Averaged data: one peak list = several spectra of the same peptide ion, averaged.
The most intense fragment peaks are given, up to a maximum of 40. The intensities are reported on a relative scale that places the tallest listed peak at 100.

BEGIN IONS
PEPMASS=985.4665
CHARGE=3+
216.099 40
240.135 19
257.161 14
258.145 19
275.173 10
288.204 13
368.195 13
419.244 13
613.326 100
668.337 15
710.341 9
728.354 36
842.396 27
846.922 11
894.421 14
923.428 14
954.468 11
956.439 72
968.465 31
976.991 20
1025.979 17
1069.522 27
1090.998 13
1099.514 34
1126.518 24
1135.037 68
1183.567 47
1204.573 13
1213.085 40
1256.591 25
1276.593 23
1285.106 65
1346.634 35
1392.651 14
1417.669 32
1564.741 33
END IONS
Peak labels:
y2 +LR: 288.204
y3 +M: 419.244
y5 +GH: 613.326
y6 +N[Deamidated]: 728.354
y7 +N: 842.396
y8 +N: 956.439
y9 +I: 1069.522
y10 +N: 1183.567
y11 +Y: 1346.634
y12 +A: 1417.669
y13 +F: 1564.741
y14²⁺ +K: 846.922
y16²⁺ +NE: 968.465
y17²⁺ +D: 1025.979
y18²⁺ +F: 1099.514
y19²⁺ +A: 1135.037
y21²⁺ +GV: 1213.085
y22²⁺ +S: 1256.591
y23²⁺ +G: 1285.106
y25²⁺ +SQ: 1392.651
b3 +GLS: 258.145
y18-NH3²⁺: 1090.998
y19-NH3²⁺: 1126.518
y21-NH3²⁺: 1204.573
y23-NH3²⁺: 1276.593
b3-H2O: 240.135
b4-H2O: 368.195
b8-H2O: 668.337
internal SQ: 216.099
Sequence: GLSQGSGVAFDNEKFAYNINNN[Deamidated]GHMLR [very strong, 98%]
Modifications: deamidation on N22 | Explained intensity: 91% | Bonds covered: 21 of 26 | Organism: Escherichia coli

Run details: Origin (species): Escherichia coli. Fragmentation was done with HCD.